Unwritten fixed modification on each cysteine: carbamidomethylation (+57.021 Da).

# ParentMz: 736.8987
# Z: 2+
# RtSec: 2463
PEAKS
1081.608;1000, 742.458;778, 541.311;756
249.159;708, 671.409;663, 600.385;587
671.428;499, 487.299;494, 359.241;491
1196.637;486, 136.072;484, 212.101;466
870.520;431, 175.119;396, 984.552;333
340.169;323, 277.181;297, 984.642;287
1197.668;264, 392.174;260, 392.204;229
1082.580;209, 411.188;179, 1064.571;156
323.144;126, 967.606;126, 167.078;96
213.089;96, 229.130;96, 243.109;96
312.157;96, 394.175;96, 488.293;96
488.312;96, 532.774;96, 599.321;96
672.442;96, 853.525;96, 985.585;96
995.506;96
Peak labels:
* 175.119 = y_1
* 212.101 = internal PN
* 213.089 = internal DP
* 243.109 = internal NQ
* 249.159 = a_2
* 359.241 = y_3
* 487.299 = y_4
* 541.311 = y_10++
* 600.385 = y_5
* 671.428 = y_6
* 672.442 = y_6 iso1
* 742.458 = y_7
* 870.520 = y_8
* 984.552 = y_9
* 1064.571 = y_10-NH3
* 1081.608 = y_10
* 1196.637 = y_11
Rank 1: LYDPNQAALQALR
Confidence in the match: 99%
Competing matches: none
Modifications: none | Share of listed intensity explained: 64% | Bonds covered: 10 of 12 | Order not shown by the fragments: L1-Y2, A11-L12

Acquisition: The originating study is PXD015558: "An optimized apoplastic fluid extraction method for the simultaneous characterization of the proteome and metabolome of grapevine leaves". organism=Vitis vinifera. The study optimises a vacuum-infiltration-centrifugation method to extract apoplastic fluid from grapevine leaves for simultaneous proteome and metabolome profiling. Two cultivars, Trincadeira and Regent, were sampled from clonal plants. Proteins were fractionated by 1D gel and digested in-gel. Recorded for this sample: material: leaf apoplastic fluid; extract: apoplastic proteins, methanol/ammonium acetate precipitated, in-gel trypsin digest. Peptides were produced with trypsin as the protease. Mass spectrometer: TripleTOF 6600.